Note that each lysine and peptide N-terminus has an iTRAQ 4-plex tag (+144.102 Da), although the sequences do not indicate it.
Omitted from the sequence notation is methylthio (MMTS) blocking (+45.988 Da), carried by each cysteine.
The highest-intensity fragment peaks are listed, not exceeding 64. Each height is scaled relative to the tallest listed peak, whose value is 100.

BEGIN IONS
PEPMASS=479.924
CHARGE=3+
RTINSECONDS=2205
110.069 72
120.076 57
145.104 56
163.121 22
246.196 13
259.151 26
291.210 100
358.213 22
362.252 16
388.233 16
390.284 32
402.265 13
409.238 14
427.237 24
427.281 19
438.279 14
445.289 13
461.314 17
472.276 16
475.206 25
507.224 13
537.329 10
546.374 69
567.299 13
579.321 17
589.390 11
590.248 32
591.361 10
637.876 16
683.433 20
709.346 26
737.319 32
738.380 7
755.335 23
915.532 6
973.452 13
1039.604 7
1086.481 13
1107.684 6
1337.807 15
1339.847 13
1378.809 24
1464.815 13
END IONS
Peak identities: 110.069 [immonium H], 259.151 [b1], 291.210 [y1], 390.284 [y2], 475.206 [b7^2], 507.224 [b3], 546.374 [y4], 590.248 [b4-H2O], 683.433 [y5], 737.319 [b5-H2O], 755.335 [b5]
Best match: NVCTFHGVVK
Certainty: confident, 99%
Modified residues: only the fixed ones
Calculated monoisotopic mass: 1436.7512 Da
Bonds covered: 7 of 9
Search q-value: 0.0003
Residues whose order the peaks leave open: V2-C3, T4-F5

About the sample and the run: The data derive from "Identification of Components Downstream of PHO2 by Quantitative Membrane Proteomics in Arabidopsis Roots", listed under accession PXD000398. Taxonomy: Arabidopsis thaliana. Recorded for this sample: material: root; fraction: SCX fraction 48. The proteins underwent trypsin digestion. For these measurements the instrument was TripleTOF 5600.